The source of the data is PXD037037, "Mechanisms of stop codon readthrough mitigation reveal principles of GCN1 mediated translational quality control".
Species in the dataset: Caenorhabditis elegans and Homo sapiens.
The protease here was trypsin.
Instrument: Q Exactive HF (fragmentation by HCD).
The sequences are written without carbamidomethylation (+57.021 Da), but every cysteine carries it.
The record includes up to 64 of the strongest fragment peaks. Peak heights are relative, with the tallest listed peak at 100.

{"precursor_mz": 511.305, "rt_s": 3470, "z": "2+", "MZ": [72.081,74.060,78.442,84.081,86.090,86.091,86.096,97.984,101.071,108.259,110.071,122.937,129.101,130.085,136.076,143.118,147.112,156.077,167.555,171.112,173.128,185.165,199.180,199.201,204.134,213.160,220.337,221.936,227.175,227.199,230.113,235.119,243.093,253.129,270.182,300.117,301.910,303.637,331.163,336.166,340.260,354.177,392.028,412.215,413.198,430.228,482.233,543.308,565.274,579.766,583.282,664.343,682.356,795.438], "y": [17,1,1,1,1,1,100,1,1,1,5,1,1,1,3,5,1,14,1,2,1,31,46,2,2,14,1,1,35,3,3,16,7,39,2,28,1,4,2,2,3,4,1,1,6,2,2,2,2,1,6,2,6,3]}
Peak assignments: imm V = 72.081, imm T = 74.060, imm L/I = 86.096, imm Q = 101.071, imm H = 110.071, y_1 = 156.077, int IV-28 = 185.165, a_2 = 199.180, int IV = 213.160, b_2 = 227.175, int TQ = 230.113, y_2-18 = 235.119, y_2 = 253.129, int TQT = 331.163, y_3-18 = 336.166, b_3 = 340.260, y_3 = 354.177, int VTQT = 430.228, y_4 = 482.233, y_5-18 = 565.274, y_5 = 583.282, y_6-18 = 664.343, y_6 = 682.356, y_7 = 795.438
Matches:
1. ILIVTQTPH [high]
PTMs: none
Calculated monoisotopic mass: 1020.5968 Da
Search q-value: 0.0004
Source protein: La-related protein 1 (LARP1, Q6PKG0)
Residues: 643-651
Cleavage: one end was not made by the enzyme
Order not fixed by the main ion series: none